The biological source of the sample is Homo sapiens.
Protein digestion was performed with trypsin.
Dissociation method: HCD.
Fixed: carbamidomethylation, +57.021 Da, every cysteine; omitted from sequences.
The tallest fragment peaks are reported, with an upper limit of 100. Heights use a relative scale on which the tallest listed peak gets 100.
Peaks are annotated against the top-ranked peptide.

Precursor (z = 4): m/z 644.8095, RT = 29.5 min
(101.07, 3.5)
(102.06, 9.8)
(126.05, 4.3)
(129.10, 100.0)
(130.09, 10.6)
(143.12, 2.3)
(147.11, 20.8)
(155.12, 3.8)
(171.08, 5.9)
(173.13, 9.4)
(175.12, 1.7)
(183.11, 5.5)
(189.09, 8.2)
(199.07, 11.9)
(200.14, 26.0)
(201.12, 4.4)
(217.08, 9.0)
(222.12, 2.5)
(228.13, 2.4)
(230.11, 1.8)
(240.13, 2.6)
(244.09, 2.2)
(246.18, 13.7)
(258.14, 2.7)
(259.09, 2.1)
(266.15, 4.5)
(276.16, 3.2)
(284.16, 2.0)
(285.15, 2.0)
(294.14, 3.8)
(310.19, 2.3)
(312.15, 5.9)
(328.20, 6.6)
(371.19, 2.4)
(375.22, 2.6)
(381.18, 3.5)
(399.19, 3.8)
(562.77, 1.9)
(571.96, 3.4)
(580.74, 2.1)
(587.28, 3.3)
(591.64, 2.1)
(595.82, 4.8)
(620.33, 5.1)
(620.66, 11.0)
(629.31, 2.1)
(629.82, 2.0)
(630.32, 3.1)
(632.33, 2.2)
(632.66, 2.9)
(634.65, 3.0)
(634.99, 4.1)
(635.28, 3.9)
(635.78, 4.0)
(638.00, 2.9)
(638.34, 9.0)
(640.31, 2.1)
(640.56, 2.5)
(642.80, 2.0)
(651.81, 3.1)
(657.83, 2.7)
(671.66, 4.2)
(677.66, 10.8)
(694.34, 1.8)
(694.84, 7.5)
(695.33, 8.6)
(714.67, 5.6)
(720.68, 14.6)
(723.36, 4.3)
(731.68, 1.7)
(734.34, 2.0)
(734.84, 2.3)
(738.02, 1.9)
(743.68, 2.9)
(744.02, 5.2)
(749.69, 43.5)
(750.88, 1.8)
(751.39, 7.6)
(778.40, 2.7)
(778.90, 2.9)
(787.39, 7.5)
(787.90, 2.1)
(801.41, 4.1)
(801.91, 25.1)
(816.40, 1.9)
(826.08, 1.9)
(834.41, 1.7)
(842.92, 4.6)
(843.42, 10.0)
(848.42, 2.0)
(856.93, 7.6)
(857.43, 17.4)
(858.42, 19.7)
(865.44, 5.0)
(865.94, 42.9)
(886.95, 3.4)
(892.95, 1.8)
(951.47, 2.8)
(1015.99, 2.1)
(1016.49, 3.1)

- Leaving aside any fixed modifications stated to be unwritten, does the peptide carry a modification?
  No modifications to list.

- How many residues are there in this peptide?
  Number of residues: 22.

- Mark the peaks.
  147.11  y1 +K
276.16  y2 +E
375.22  y3 +V
632.33  y5 +QE
858.42  y7 +PE
657.83  y11++
723.36  y12++ +M
886.95  y15++ +AQK
591.64  y15+++
951.47  y16++ +E
634.65  y16+++
1015.99  y17++ +E
677.66  y17+++
720.68  y18+++ +E
749.69  y19+++ +S
787.39  y20+++ +L
816.40  y21+++ +S
217.08  b2 +ES
129.10  y1-H2O
130.09  y1-NH3
258.14  y2-H2O
778.40  y13-H2O++
842.92  y14-NH3++
199.07  b2-H2O
312.15  b3-H2O
399.19  b4-H2O
102.06  a1
189.09  a2
640.31  parent-H2O++++
640.56  parent-NH3++++
328.20  AQK internal
101.07  immonium Q
634.99  y16+++ iso1
778.90  y13-H2O++ iso1
1016.49  y17++ iso1

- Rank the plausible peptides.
  ESLSEEEAQKMGRKDPEQEVEK, 99%